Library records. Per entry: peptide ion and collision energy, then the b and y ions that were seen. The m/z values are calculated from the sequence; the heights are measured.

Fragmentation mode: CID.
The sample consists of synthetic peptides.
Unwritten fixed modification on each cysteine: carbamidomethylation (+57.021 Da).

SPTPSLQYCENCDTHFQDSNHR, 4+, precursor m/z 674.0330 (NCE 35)
257.13 2 y4^2
286.14 5 b3
314.64 3 y5^2
347.49 2 y8^3
381.18 1 y9^3
419.52 1 y10^3
426.22 3 y3
452.21 4 y7^2
470.22 4 b5
472.86 6 y11^3
510.88 17 y12^3
513.25 5 y4
520.74 4 y8^2
553.89 6 y13^3
571.26 11 y9^2
583.31 12 b6
607.23 26 y14^3
628.28 46 y5
661.59 51 y15^3
704.27 8 y16^3
708.79 33 y11^2
711.37 35 b7
741.97 2 y17^3
756.34 2 y6
765.81 76 y12^2
770.98 3 y18^3
803.33 100 y19^3
830.33 75 y13^2
837.01 32 y20^3
840.34 3 b21^3
869.36 3 y21^3
874.43 19 b8
903.41 6 y7
910.35 38 y14^2
991.88 31 y15^2
1033.42 1 b17^2
1034.46 5 b9
1055.91 2 y16^2
1090.94 2 b18^2
1163.50 5 b10

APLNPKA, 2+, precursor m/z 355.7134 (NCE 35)
169.10 12 b2
218.15 2 y2
271.67 5 y5^2
282.18 6 b3
311.19 13 b6^2
315.20 12 y3
320.19 100 y6^2
396.22 9 b4
429.25 9 y4
493.28 2 b5
542.33 33 y5
621.37 4 b6
639.38 5 y6

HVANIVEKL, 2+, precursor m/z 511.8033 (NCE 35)
237.13 48 b2
260.20 22 y2
308.17 3 b3
317.69 3 b6^2
382.21 1 b7^2
389.24 22 y3
422.21 6 b4
446.26 8 b8^2
488.31 12 y4
535.30 28 b5
601.39 2 y5
634.37 61 b6
715.43 7 y6
763.41 94 b7
786.47 100 y7
885.54 21 y8
891.50 8 b8

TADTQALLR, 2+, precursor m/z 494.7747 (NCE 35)
173.09 21 b2
175.12 10 y1
288.20 51 y2
389.17 13 b4
401.29 17 y3
408.73 8 y7^2
444.25 2 y8^2
472.32 39 y4
517.23 12 b5
588.26 9 b6
600.38 22 y5
701.43 40 y6
814.43 11 b8
816.46 100 y7
887.49 2 y8

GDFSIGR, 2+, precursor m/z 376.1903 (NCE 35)
173.06 16 b2
175.12 3 y1
232.14 44 y2
290.17 65 y5^2
320.12 22 b3
345.22 100 y3
347.68 4 y6^2
407.16 44 b4
432.26 58 y4
520.24 13 b5
577.26 1 b6
579.32 49 y5

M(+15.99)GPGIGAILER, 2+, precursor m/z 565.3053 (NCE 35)
175.12 1 y1
205.06 2 b2
304.16 6 y2
359.14 5 b4
417.25 12 y3
463.28 48 y9^2
472.22 45 b5
491.79 2 y10^2
529.24 2 b6
530.33 9 y4
600.28 3 b7
601.37 9 y5
658.39 100 y6
713.37 6 b8
771.47 8 y7
826.45 4 b9
828.49 3 y8
925.55 14 y9
955.49 3 b10
982.57 4 y10

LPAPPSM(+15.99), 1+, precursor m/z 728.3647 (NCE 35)
253.09 1 y2
282.18 2 b3
350.14 7 y3
379.23 2 b4
447.19 100 y4
518.23 18 y5
563.32 5 b6
615.28 6 y6